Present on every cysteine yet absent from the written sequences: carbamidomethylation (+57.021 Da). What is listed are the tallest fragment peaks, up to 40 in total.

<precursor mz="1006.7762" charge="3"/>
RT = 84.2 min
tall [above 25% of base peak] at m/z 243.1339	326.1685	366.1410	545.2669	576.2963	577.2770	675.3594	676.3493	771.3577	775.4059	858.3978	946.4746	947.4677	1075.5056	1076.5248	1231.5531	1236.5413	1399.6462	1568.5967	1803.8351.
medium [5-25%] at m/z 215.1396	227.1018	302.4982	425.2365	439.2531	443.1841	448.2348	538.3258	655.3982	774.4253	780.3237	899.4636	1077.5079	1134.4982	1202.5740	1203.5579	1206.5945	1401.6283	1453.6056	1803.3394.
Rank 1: ELISLVEDVSSNYDGCCEGDVVQ[Deamidated]CIR isolated at M+1
Estimated probability: 75%
Next best: ELISLVEDVSSN[Deamidated]YDGCCEGDVVQ[Deamidated]CIR, probability 10%
The 1 Da shift has two readings: isotope or deamidation.
From protein: Afamin (AFM, P43652); Precursor neutral mass: 3017.307 Da (M+1 peak)
Fragment annotation for the leading candidate:
y(8) 947.4677
y(9) 1076.5248
y(5) 676.3493
y(4) 577.2770
y(13) 1568.5967
y(6) 775.4059
y(10) 1236.5413
b(2) 243.1339
y(3) 448.2348
b(4)-18 425.2365
y(12) 1453.6056
b(8) 899.4636
a(2) 215.1396
b(5)-18 538.3258
b(6) 655.3982

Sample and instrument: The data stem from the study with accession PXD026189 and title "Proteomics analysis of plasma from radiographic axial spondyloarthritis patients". Material from Homo sapiens was analysed. Sample conditions: material: depleted plasma; treatment: adalimumab; clinical group: axial spondyloarthritis, responder. Cleavage enzyme: trypsin. MS used: Q Exactive HF.